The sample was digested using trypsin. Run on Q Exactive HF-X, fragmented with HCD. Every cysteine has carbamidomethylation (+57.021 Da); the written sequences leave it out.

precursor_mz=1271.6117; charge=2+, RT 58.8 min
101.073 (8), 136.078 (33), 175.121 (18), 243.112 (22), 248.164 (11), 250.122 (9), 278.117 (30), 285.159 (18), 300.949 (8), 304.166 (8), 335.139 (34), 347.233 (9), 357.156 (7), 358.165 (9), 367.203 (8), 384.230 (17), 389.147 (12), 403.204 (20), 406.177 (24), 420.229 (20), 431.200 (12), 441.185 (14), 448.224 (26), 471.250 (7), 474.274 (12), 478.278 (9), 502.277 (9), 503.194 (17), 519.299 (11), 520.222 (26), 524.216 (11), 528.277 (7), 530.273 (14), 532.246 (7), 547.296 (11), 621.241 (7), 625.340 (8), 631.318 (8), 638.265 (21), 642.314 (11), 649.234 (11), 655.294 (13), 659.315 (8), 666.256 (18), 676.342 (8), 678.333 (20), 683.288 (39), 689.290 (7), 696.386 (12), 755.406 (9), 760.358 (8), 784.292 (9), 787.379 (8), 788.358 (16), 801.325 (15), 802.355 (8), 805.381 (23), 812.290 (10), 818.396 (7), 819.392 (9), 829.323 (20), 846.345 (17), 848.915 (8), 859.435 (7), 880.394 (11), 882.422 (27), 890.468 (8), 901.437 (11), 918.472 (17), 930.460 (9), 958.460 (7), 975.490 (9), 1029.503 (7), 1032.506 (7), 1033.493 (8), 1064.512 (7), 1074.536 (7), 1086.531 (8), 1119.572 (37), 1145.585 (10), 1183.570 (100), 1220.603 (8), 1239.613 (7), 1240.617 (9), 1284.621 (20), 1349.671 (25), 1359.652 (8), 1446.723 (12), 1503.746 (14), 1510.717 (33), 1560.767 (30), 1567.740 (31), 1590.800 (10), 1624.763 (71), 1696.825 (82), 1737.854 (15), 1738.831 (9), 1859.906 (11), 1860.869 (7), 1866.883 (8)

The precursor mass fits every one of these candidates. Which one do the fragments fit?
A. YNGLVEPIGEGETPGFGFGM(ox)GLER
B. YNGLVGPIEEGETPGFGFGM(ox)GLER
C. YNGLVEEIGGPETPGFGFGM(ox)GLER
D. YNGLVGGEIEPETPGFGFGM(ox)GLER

Answer: C
Per candidate, the matched b and y ions number 14 for A, 12 for B, 22 for C and 14 for D.

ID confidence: confident
Peak annotations: imm Y at 136.08; y1 at 175.12; a2 at 250.12; b2 at 278.12; internal NGL at 285.16; y2 at 304.17; b3 at 335.14; internal VEE at 358.17; internal NGLV at 384.23; internal TPGF at 403.20; a4 at 420.23; b4-NH3 at 431.20; b4 at 448.22; internal LVEE at 471.25; y4 at 474.27; a5 at 519.30; b5-NH3 at 530.27; b5 at 547.30; b6-NH3 at 659.32; b6 at 676.34; y6 at 678.33; b7-H2O at 787.38; b7-NH3 at 788.36; b7 at 805.38; y8 at 882.42; a8 at 890.47; b8-NH3 at 901.44; b8 at 918.47; b9-NH3 at 958.46; b9 at 975.49; y9 at 1029.50; b10 at 1032.51; y11-CH4SO at 1119.57; y11 at 1183.57; precursor-CH4SO++ at 1239.61; y12 at 1284.62; b13 at 1359.65; y14-CH4SO at 1446.72; y15-CH4SO at 1503.75; y14 at 1510.72; y16-CH4SO at 1560.77; y15 at 1567.74; y16 at 1624.76; y17 at 1737.85; y18 at 1866.88
Likely interfering peptide: YNQNYYPSYGFANTYAFMVTK (2+), giving y2 at 248.16; y3 at 347.23; b3 at 406.18; y4 at 478.28; b4 at 520.22; b5 at 683.29; y6 at 696.39; y9 at 1074.54; y10 at 1145.59; y12 at 1349.67; y15 at 1696.83